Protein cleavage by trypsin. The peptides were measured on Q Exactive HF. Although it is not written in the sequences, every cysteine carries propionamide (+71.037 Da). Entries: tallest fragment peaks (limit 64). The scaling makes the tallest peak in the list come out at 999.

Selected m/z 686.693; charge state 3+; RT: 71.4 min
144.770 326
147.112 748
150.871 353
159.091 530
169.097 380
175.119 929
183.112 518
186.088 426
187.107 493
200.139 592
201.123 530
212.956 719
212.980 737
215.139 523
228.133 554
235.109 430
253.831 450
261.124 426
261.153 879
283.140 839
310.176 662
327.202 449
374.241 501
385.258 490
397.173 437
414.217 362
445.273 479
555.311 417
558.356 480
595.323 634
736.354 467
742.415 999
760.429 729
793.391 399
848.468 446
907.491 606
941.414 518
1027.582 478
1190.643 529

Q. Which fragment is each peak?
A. y1 +K (147.112), y3 +GG (261.153), y4 +L (374.241), y5 +A (445.273), y6 +L (558.356), y7 +W(+15.99) (760.429), y8 +F (907.491), y11^2 +PAN (595.323), b2 +QV (228.133), b3 +V (327.202), b5 +VE (555.311), y2-17 (187.107), b3-17 (310.176), a2 (200.139), internal PA (169.097), internal GQ (186.088), internal PAN (283.140), Imm-W (159.091)

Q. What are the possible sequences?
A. QVVVEGQEPANFW(+15.99)LALGGK (90%)

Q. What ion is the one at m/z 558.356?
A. The signal at m/z 558.356 corresponds to y6, namely the last 6 residues (LALGGK), charge 1+.

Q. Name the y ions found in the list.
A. y1, y3, y4, y5, y6, y7, y8 and y11.